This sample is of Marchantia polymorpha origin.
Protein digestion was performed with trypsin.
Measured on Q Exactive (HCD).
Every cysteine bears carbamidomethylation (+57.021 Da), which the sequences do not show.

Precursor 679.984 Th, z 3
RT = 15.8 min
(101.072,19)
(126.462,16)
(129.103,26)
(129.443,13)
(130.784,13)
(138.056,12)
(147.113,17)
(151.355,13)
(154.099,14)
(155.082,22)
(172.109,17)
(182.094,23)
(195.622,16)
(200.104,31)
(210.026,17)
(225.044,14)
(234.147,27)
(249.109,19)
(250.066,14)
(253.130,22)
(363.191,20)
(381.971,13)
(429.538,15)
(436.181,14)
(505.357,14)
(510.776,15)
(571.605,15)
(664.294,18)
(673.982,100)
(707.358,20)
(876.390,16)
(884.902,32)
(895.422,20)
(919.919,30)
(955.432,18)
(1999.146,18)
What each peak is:
147.11,y1+ +K
234.15,y2+ +S
363.19,y3+ +E
182.09,y3++
707.36,y7+
895.42,y9+ +TS
919.92,y18++
955.43,y19++ +A
200.10,b2+ +QA
129.10,y1-H2O+
253.13,b3-H2O+
101.07,a1+
172.11,a2+
673.98,p-H2O+++
Call: QAASGQREEGETSSSAVESK
Match confidence: fairly confident, 90%
Also possible: none
Formula: C79H132N26O37
Theoretical neutral mass: 2036.9247 Da
Explained intensity: 52%
Cleavages seen: 7 of 19
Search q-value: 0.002
Source protein: Clu domain-containing protein (Mp_6g08800, A0AAF6BQ08)
Taxon: Marchantia polymorpha
Order not fixed by the main ion series: A3-E11, T12-S13, S14-V17